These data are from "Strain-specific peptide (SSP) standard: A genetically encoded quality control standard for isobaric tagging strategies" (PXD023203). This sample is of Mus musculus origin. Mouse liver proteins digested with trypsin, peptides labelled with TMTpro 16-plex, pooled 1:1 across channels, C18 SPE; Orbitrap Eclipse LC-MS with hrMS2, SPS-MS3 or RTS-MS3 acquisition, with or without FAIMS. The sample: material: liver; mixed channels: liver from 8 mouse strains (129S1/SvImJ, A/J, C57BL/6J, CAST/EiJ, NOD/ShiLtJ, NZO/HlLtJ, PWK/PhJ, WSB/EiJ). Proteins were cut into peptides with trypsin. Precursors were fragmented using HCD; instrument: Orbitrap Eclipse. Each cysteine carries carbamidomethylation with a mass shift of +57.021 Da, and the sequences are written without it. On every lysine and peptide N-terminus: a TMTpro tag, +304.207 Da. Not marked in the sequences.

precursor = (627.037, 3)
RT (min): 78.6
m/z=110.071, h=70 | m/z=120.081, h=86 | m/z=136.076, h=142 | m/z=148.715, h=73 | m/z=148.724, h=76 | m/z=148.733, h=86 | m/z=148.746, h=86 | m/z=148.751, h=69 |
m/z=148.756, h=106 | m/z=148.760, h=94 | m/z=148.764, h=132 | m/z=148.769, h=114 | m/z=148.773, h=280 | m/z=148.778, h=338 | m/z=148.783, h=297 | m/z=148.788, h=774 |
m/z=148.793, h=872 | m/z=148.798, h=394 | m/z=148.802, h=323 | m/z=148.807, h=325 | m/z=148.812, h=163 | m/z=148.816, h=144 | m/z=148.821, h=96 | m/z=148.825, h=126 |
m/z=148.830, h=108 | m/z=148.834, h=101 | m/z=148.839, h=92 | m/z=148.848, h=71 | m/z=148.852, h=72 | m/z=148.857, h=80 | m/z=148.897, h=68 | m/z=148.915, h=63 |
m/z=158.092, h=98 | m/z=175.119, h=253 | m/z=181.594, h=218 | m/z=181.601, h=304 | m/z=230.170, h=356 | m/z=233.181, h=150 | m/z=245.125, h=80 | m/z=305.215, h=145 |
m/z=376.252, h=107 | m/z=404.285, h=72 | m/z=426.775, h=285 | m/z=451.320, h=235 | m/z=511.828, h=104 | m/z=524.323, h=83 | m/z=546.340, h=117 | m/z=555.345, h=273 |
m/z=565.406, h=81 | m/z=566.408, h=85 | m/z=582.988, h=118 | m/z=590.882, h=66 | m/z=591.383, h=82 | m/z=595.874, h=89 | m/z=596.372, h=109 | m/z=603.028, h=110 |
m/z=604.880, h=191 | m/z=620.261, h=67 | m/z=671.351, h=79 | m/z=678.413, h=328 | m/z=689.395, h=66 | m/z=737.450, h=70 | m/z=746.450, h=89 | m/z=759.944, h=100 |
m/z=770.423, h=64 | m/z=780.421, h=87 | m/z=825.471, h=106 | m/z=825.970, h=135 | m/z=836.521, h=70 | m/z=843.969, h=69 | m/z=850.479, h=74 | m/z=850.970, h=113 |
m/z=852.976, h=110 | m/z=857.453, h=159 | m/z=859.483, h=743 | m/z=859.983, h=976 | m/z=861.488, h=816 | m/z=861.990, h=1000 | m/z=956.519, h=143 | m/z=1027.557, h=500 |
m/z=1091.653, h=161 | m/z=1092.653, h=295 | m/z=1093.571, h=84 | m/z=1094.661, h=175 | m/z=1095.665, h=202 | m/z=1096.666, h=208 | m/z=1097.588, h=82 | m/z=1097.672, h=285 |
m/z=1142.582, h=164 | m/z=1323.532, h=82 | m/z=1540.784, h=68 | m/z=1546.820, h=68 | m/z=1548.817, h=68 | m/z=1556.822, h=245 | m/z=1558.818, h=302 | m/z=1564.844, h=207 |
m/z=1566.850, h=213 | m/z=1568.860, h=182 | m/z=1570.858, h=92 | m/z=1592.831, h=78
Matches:
* KDAVSVFYVSR | 99%
Modified residues: only the fixed ones; Bond coverage: 9 of 10; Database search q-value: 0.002; Protein match: Long-chain fatty acid transport protein 2 (Slc27a2, O35488); Species: Mus musculus; Order taken from the database: V9-S10
Fragment annotation: y(1) = 175.119 | y(5) = 671.351 | y(6) = 770.423 | y(7) = 857.453 | y(8) = 956.519 | y(9) = 1027.557 | y(10) = 1142.582 | b(2)^2 = 426.775 | b(4)^2 = 511.828 | b(5)^2 = 555.345 | b(6)^2 = 604.880 | b(7)^2 = 678.413 | b(8)^2 = 759.944 | y(1)-17 = 158.092 | y(2)-17 = 245.125 | b(5)-17 = 1092.653 | b(5)-18^2 = 546.340 | b(6)-18^2 = 595.874 | imm. F = 120.081 | imm. Y = 136.076 | intact tag = 305.215 | b(6)-18^2 M+1 = 596.372